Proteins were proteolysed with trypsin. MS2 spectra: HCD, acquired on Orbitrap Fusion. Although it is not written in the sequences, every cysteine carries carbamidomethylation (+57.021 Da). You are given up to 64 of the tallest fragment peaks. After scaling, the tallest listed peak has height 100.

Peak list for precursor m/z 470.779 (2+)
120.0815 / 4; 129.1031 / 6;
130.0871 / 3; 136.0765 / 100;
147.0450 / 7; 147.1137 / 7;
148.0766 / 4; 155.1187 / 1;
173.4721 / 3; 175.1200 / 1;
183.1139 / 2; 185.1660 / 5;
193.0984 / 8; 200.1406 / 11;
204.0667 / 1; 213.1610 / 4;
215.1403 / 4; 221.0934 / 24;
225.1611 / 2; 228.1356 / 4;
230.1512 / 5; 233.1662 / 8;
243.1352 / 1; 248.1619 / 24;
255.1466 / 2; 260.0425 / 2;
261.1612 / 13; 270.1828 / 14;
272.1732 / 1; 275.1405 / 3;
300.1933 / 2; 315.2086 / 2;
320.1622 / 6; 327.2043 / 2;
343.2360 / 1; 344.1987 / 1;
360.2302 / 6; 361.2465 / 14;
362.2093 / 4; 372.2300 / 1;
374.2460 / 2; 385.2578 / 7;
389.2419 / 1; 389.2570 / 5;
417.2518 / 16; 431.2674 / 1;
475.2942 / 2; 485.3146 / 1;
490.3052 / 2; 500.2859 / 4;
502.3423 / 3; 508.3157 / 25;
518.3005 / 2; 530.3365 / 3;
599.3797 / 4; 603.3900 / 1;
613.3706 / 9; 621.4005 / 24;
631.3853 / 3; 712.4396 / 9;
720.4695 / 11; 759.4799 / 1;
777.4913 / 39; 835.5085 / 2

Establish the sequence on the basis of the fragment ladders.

The uncharged mass of the precursor at m/z 470.779 (2+) is 939.543 Da.

y ions, from the C-terminus, starting at water plus a proton (19.018):
y1 147.1137: +128.0959 = K
y2 248.1619: +101.0482 = T
y3 361.2465: +113.0846 = L/I
y4 508.3157: +147.0692 = F
y5 621.4005: +113.0848 = L/I
y6 720.4695: +99.0690 = V
y7 777.4913: +57.0218 = G
Remainder from the last y ion to MH+: 163.06 = Y

Beginning at a proton (1.007), read the b ions from the N-terminus:
b2 221.0934: +220.0861 = a gap that fits G + Y (order open)
b3 320.1622: +99.0688 = V

Match = YGVIFITK, mass (calc.) = 939.543 Da. Note that the steps do not separate L from I.

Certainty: 0.99
Identified fragments:
  136.0765 Imm-Y
  777.4913 y7
  508.3157 y4
  621.4005 y5
  248.1619 y2
  221.0934 b2
  417.2518 internal GVIF
  361.2465 y3
  270.1828 internal GVI
  261.1612 internal IF
  720.4695 y6
  193.0984 a2
  233.1662 internal IF-CO
  147.1137 y1
  360.2302 internal VIF
  320.1622 b3
  129.1031 y1-H2O
  185.1660 internal VI-CO
  230.1512 y2-H2O
  213.1610 internal VI
  120.0815 Imm-F
  362.2093 internal FIT
  215.1403 internal IT
  130.0871 y1-NH3
  374.2460 internal IFI
  475.2942 internal IFIT
  490.3052 y4-H2O
  343.2360 y3-H2O
  603.3900 y5-H2O
  344.1987 internal FIT-H2O
  759.4799 y7-H2O